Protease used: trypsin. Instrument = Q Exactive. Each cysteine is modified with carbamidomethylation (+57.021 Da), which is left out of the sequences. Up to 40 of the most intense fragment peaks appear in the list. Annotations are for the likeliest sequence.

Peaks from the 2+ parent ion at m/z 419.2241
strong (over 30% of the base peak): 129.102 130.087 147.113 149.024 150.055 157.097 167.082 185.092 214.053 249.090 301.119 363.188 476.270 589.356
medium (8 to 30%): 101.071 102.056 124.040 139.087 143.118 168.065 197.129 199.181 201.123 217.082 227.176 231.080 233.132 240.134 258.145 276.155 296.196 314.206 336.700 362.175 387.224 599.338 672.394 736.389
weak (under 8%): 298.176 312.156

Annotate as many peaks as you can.
y1 +K = 147.11 | y2 +E = 276.16 | y3 +S = 363.19 | y4 +L = 476.27 | y5 +L = 589.36 | y6 +M[Oxidation] = 736.39 | b2 +TM[Oxidation] = 249.09 | b3 +L = 362.18 | y1-18 = 129.10 | y1-17 = 130.09 | y2-18 = 258.15 | y6-64 = 672.39 | b2-64 = 185.09 | b2-18 = 231.08 | b3-64 = 298.18 | parent-64^2 = 387.22 | LL-28 internal = 199.18 | LS internal = 201.12 | SE internal = 217.08 | LL internal = 227.18 | LLS-18 internal = 296.20 | LLS internal = 314.21 | E immonium = 102.06

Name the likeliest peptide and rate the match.
TM[Oxidation]LLSEK
How sure: 99%
Runners-up: none close

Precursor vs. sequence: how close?
Computed m/z 419.2230, giving +2.7 ppm error.